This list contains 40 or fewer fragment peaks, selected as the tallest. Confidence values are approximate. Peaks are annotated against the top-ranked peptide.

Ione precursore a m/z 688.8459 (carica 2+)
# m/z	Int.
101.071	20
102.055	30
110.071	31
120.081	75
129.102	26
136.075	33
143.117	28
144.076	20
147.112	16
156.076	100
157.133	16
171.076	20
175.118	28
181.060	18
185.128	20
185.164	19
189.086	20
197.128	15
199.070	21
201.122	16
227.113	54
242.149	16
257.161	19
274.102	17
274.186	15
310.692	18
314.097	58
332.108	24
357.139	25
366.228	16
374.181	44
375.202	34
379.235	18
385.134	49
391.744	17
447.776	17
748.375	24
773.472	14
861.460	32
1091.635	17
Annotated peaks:
m/z 156.076: y1+
m/z 227.113: y2+
m/z 374.181: y3+
m/z 748.375: y6+
m/z 861.460: y7+
m/z 332.108: b3+
m/z 199.070: b2-H2O+
m/z 314.097: b3-H2O+
m/z 385.134: b4-H2O+
m/z 102.055: a1+
m/z 189.086: a2+
m/z 157.133: int AL-CO
m/z 185.128: int AL
m/z 274.102: int SDA
m/z 375.202: int LNF
m/z 110.071: immonium H
m/z 120.081: immonium F
Sequences that fit: {"ESDALLNFLFAH": "high"}
Elemental formula: C64H93N15O19 | Theoretical neutral mass: 1375.6772 Da | Mass error: +0.0 ppm | Intensity explained: 59% | Neutral mass: 1375.677 Da | Order not shown by the fragments: E1-D3, A4-L5, N7-L9

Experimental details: The peptides come from proteins digested with trypsin. Fragment spectra were generated by HCD and measured on Q Exactive HF.